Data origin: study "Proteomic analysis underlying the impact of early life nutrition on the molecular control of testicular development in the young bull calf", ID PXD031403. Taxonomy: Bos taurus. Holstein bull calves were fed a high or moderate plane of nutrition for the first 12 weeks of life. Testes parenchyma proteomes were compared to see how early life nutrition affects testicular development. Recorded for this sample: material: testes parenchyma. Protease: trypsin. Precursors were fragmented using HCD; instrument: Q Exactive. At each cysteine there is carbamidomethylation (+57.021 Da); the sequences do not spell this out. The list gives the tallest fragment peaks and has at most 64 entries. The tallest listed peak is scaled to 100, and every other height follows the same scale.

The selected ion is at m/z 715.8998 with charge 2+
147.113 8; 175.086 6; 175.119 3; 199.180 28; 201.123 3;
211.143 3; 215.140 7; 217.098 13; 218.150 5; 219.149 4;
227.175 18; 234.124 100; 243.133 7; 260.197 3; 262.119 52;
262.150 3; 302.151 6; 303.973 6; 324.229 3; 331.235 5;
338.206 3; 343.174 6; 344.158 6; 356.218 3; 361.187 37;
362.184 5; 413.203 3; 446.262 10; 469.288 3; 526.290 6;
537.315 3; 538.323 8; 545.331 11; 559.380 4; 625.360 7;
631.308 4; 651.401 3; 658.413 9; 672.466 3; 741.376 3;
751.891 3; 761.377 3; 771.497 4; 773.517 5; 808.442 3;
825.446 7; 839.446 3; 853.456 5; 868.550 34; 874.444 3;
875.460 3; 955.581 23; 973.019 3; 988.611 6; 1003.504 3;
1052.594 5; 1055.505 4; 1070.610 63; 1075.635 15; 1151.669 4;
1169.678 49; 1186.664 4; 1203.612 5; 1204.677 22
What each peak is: 147.11 y1 | 218.15 y2 | 331.24 y3 | 446.26 y4 | 545.33 y5 | 658.41 y6 | 771.50 y7 | 868.55 y8 | 955.58 y9 | 1070.61 y10 | 1169.68 y11 | 262.12 b2 | 361.19 b3 | 201.12 y2-NH3 | 469.29 y9-H2O^2 | 1052.59 y10-H2O | 1151.67 y11-H2O | 343.17 b3-H2O | 344.16 b3-NH3 | 234.12 a2 | 199.18 internal-II-CO | 211.14 internal-PI | 227.18 internal-II | 324.23 internal-PII | 413.20 internal-DSPI | 538.32 internal-PIIVD
Candidate: NFVDSPIIVDIAK
P(correct): 0.99
Mods: none
Theoretical neutral mass: 1429.7817 Da
Precursor error: +2.4 ppm
Bond coverage: 11 of 12
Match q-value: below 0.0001
Taxon: Bos taurus
Measured neutral mass: 1429.785 Da